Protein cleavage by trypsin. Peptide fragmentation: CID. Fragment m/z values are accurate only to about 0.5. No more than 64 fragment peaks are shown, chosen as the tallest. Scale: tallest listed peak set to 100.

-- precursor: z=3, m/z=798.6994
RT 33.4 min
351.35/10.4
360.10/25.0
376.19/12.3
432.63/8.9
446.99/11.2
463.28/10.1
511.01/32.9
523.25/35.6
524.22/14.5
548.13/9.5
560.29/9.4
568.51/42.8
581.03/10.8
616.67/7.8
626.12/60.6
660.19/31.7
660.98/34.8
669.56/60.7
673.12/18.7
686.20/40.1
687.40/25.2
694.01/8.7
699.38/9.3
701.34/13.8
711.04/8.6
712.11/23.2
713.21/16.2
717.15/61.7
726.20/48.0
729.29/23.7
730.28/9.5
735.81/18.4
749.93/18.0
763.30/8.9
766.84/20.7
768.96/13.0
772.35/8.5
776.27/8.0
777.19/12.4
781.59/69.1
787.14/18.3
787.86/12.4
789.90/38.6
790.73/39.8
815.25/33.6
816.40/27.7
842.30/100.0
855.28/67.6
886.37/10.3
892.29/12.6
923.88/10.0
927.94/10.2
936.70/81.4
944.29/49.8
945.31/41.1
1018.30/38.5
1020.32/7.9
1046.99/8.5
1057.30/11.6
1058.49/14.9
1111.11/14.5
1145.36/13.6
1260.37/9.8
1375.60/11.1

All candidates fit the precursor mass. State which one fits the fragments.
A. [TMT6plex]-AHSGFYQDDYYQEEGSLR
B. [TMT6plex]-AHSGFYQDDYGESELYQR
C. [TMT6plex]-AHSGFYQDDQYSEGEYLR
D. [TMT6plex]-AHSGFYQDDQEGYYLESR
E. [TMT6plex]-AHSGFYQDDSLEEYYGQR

Option E.

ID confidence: 99%
Peaks accounted for:
y3: 360.10
b7^2: 511.01
y4: 523.25
y4 iso1: 524.22
b8^2: 568.51
b9-18^2: 616.67
b9^2: 626.12
b10-18^2: 660.19
b10^2: 669.56
y5: 686.20
a5: 701.34
b11^2: 726.20
b5: 729.29
b5 iso1: 730.28
b12^2: 790.73
y6: 815.25
b13^2: 855.28
b6: 892.29
b14^2: 936.70
y7: 944.29
b15^2: 1018.30
b7: 1020.32
y8: 1057.30